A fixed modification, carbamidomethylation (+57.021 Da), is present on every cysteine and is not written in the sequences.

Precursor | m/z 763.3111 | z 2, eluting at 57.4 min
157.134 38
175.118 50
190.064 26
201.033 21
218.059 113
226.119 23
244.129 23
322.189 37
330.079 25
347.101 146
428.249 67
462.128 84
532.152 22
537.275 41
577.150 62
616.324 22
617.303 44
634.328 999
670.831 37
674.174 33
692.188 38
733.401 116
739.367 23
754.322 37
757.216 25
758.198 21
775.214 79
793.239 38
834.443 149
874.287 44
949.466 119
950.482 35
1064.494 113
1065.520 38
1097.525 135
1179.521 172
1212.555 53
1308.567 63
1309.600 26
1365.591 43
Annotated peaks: y1 +R 175.118, y2 +F 322.189, y4 +SQ 537.275, y5 +P 634.328, y6 +V 733.401, y7 +T 834.443, y8 +D 949.466, y9 +D 1064.494, y10 +D 1179.521, y11 +E 1308.567, y12 +G 1365.591, b2 +CG 218.059, b3 +E 347.101, b4 +D 462.128, b5 +D 577.150, b6 +D 692.188, b7 +T 793.239, y5-H2O 616.324, y5-NH3 617.303, b6-H2O 674.174, b7-H2O 775.214, b8-H2O 874.287, a2 190.064
Possible identities:
1) CGEDDDTVPSQFR: 99%
Mods: only the fixed ones
Calculated mass: 1524.6151 Da
Precursor mass error: -4.9 ppm
Matched intensity: 80%
Bond coverage: 11 of 12

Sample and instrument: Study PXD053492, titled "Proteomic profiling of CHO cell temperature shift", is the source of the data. The sample material stems from Cricetulus griseus. The sample: strain: CHO-K1 (monoclonal antibody producing); material: cells; medium: SFM-II; treatment: temperature shift to 31 °C. The proteins underwent trypsin digestion. Precursors were fragmented using HCD; instrument: Orbitrap Eclipse.